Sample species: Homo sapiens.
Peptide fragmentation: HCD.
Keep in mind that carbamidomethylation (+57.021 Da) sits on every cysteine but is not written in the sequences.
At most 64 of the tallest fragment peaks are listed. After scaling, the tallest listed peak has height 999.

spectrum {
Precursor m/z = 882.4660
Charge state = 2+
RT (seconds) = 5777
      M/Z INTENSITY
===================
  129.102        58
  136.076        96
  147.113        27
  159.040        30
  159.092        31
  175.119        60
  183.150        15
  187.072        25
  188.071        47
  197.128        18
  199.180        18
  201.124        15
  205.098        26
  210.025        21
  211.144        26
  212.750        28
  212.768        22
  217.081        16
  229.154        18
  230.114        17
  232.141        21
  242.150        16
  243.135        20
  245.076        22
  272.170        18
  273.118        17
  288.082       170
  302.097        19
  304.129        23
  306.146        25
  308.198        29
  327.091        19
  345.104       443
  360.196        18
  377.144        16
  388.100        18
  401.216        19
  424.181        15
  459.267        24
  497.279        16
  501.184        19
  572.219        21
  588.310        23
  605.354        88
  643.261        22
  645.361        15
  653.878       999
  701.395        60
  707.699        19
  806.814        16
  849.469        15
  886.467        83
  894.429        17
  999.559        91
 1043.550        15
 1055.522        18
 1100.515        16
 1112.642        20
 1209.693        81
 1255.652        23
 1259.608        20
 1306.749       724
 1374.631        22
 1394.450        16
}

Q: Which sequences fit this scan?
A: [Carbamyl]-DEGLPPILNALEVQGR [99%]

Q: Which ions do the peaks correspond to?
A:
ion	m/z
y1 +R	175.12
y2 +G	232.14
y3 +Q	360.20
y4 +V	459.27
y5 +E	588.31
y6 +L	701.40
y8 +NA	886.47
y9 +L	999.56
y10 +I	1112.64
y11 +P	1209.69
y11++	605.35
y12 +P	1306.75
y12++	653.88
b1 +[Carbamyl]-D	159.04
b2 +E	288.08
b3 +G	345.10
y12-NH3++	645.36
b3-H2O	327.09
internal LP-CO	183.15
internal EG	187.07
internal LP	211.14
internal LE	243.14
internal LPP	308.20

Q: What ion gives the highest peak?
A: What appears at m/z 653.878 is y12++, namely the last 12 residues (PPILNALEVQGR), charge 2+.

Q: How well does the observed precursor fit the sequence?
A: Theory gives m/z 882.4680; the error is then -2.2 ppm.